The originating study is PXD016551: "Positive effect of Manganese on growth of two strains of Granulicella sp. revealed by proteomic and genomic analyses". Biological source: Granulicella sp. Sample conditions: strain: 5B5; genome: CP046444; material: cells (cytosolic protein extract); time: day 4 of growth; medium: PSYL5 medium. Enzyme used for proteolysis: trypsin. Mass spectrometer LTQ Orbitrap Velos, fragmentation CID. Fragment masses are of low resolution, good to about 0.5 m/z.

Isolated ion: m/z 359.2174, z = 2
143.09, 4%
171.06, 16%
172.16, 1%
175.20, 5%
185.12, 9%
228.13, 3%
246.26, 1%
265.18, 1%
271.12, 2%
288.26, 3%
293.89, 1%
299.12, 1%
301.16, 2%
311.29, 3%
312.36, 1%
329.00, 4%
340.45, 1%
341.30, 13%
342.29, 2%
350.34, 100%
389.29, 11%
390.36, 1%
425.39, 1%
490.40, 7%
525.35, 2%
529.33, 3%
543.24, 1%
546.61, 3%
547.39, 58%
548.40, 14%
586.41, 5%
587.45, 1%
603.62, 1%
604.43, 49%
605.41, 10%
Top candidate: IGGTTLR (prob. 50%); LGGTTIR (prob. 50%)
Leucine and isoleucine cannot be told apart here.
Fragment ions (best match):
m/z 175.20: y(1) +R
m/z 288.26: y(2) +L
m/z 389.29: y(3) +T
m/z 490.40: y(4) +T
m/z 547.39: y(5) +G
m/z 604.43: y(6) +G
m/z 171.06: b(2) +IG
m/z 228.13: b(3) +G
m/z 529.33: y(5)-H2O
m/z 586.41: y(6)-H2O
m/z 311.29: b(4)-H2O
m/z 143.09: a(2)
m/z 350.34: prec-H2O++
m/z 390.36: y(3) M+1
m/z 548.40: y(5) M+1
m/z 605.41: y(6) M+1